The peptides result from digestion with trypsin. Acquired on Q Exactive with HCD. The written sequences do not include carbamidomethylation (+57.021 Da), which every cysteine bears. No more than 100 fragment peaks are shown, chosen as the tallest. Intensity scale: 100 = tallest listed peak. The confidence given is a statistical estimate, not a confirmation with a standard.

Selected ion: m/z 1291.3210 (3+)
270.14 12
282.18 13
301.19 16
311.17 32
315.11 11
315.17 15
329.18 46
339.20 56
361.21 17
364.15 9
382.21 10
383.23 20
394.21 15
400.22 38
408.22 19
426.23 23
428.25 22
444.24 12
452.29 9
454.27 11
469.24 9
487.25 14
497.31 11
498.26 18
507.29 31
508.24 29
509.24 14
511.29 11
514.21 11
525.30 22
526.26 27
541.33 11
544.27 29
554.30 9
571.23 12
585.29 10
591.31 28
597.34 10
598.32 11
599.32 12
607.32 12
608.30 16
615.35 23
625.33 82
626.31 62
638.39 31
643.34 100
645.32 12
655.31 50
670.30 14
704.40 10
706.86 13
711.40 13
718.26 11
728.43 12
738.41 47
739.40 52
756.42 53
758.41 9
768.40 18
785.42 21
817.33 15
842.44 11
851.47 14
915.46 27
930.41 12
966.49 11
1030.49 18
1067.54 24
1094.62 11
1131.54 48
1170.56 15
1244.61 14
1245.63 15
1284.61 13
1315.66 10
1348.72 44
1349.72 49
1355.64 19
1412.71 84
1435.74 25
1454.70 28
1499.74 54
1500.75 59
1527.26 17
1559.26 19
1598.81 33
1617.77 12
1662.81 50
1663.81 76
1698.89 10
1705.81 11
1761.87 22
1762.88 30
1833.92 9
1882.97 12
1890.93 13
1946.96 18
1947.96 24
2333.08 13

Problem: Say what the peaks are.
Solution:
mz,ion
361.21,y3
508.24,y4
655.31,y5
768.40,y6
915.46,y7
1030.49,y8
1131.54,y9
1244.61,y10
1315.66,y11
1412.71,y12
706.86,y12^2
1499.74,y13
1662.81,y14
1761.87,y15
1946.96,y18
329.18,b3
400.22,b4
487.25,b5
544.27,b6
643.34,b7
756.42,b8
1094.62,b11
444.24,y4-64
591.31,y5-64
704.40,y6-64
851.47,y7-64
966.49,y8-64
1067.54,y9-64
1348.72,y12-64
1435.74,y13-64
1598.81,y14-64
311.17,b3-18
382.21,b4-18
469.24,b5-18
526.26,b6-18
625.33,b7-18
626.31,b7-17
738.41,b8-18
739.40,b8-17
301.19,a3
615.35,a7
728.43,a8
282.18,int PAI
315.11,int GPC
315.17,int ASGV
339.20,int IPQ
364.15,int TDF
383.23,int PAIT
426.23,int PQIS
428.25,int QISV
452.29,int IPQI
498.26,int PAITD
514.21,int PCAGGA
525.30,int PQISV
638.39,int PQISVI
645.32,int PAITDF
1245.63,y10 13C
1349.72,y12-64 13C
1500.75,y13 13C
1663.81,y14 13C
1762.88,y15 13C
1947.96,y18 13C

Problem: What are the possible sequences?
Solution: NTLASGVIPQISVIM[Oxidation]GPCAGGAVYSPAITDFIFM[Oxidation]VDK, 99%

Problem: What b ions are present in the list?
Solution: b3, b4, b5, b6, b7, b8 and b11.

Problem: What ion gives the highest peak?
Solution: That peak, m/z 643.34, is b7: the first 7 residues (NTLASGV), charge 1+.